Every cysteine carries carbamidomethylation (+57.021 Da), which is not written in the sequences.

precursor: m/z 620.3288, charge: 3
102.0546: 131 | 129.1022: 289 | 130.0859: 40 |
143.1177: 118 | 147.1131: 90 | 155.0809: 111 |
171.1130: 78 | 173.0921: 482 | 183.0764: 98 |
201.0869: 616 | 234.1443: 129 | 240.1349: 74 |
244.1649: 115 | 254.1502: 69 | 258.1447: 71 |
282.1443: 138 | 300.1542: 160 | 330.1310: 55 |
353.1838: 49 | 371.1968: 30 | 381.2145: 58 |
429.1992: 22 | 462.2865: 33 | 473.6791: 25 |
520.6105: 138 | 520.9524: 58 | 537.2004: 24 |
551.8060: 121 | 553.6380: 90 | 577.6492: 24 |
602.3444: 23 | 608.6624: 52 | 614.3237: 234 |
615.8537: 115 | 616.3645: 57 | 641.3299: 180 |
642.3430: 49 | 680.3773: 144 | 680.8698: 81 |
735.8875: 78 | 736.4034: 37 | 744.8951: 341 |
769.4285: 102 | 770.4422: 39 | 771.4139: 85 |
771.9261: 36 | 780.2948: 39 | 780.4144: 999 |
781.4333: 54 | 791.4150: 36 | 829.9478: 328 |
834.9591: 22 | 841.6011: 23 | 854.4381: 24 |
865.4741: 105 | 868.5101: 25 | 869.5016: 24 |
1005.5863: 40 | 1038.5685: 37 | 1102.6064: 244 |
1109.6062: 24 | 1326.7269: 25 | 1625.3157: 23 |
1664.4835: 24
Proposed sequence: EAVAEEKPHVKPYFSK (99%)
Mods: none; Theoretical neutral mass: 1857.9625 Da; Matched intensity: 83%; Cleavages seen: 12 of 15; Protein match: Myosin light chain kinase, smooth muscle (MYLK, Q15746); Position in protein: 1798-1813; Species: Homo sapiens; Measured neutral mass: 1857.965 Da; Order not shown by the fragments: P8-V10, P12-Y13
Peak labels: y13^2+ 780.4144; b2 201.0869; a2 173.0921; y12^2+ 744.8951; y14^2+ 829.9478; y1-H2O 129.1022; y9 1102.6064; parent-H2O^3+ 614.3237; y5 641.3299; b3 300.1542; y11^2+ 680.3773; b3-H2O 282.1443; y13^3+ 520.6105; a1 102.0546; y2 234.1443; y9^2+ 551.8060; internal AV-CO 143.1177; y10^2+ 615.8537; y15^2+ 865.4741; y6 769.4285; b2-H2O 183.0764; y1 147.1131; y14^3+ 553.6380; y13-H2O^2+ 771.4139; y12-H2O^2+ 735.8875; internal AV 171.1130; internal EK-H2O 240.1349; internal EK 258.1447; y3 381.2145; internal AEE 330.1310; b4-H2O 353.1838; y1-NH3 130.0859; internal KPHV 462.2865; b4 371.1968; internal VAEE 429.1992

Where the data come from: The sample originates from Homo sapiens. Dissociation method: HCD.